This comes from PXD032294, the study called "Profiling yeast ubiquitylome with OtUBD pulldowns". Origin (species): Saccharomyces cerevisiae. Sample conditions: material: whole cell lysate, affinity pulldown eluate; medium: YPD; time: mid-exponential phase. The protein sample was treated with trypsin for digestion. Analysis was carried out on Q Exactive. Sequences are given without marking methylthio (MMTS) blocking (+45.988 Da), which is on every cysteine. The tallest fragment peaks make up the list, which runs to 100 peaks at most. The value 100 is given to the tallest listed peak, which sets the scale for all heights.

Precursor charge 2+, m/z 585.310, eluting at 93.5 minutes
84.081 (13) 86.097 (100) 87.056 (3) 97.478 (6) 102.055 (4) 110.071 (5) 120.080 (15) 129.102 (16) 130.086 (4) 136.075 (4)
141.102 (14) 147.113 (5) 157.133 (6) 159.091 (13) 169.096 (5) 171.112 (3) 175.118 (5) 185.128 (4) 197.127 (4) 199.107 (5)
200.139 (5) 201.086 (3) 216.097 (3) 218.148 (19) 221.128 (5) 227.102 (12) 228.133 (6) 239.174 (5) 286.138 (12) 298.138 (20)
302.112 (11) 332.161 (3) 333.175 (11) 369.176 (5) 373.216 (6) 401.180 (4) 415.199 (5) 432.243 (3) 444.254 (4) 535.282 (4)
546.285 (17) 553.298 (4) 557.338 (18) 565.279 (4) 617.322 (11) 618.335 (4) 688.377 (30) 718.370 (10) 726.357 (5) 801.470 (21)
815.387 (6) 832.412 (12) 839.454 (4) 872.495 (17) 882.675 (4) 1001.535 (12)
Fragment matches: 147.113 [y1], 218.148 [y2], 333.175 [y3], 432.243 [y4], 546.285 [y5], 617.322 [y6], 718.370 [y7], 832.412 [y8], 553.298 [b5], 129.102 [y1-H2O], 130.086 [y1-NH3], 200.139 [y2-H2O], 815.387 [y8-NH3], 535.282 [b5-H2O], 197.127 [a2], 286.138 [int(VDA)], 84.081 [immonium K-NH3], 86.097 [immonium L/I], 87.056 [immonium N]
Candidate: (-17.03)-QLLNTANVDAK
Probability correct: 99%
Theoretical neutral mass: 1168.6088 Da
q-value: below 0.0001
Residues the ladder does not order: Q1-L3